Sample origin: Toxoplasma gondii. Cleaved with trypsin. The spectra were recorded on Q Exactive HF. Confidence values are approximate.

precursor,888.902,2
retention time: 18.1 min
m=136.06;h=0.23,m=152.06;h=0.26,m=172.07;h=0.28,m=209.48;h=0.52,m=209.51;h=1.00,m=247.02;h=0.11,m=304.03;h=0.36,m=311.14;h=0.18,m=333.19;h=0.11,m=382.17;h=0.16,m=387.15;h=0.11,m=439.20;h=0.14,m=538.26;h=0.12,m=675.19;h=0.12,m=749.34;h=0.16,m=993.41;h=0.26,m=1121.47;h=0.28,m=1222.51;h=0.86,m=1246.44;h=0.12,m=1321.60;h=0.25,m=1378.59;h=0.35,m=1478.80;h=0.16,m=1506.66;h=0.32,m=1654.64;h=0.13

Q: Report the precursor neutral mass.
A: Neutral mass: 1775.789 Da; formula: (m/z − 1.00728) × 2.

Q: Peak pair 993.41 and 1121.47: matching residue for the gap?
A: The gap comes to 128.06. The residue that fits is glutamine (Q), residue mass 128.06.

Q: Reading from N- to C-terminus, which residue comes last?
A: R, arginine.

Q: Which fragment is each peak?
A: 333.19 y3 +ASR, 749.34 y7, 993.41 y9 +DE, 1121.47 y10 +Q, 1222.51 y11 +T, 1506.66 y15, 172.07 b2 +GN, 311.14 b4-NH3, 382.17 b5-NH3, 439.20 b6-NH3, 538.26 b7-NH3

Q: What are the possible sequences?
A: {"GNVGAGVTQDEEEGTASR": "very high, 99%"}

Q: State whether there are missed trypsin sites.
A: Zero missed sites.

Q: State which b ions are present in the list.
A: b2.

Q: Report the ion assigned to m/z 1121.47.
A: m/z 1121.47 is due to y10, that is, the last 10 residues (QDEEEGTASR), charge 1+.

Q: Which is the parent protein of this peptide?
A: Pumilio-family RNA binding repeat-containing protein (TGME49_260600, S8F7J5), residues 296 to 313.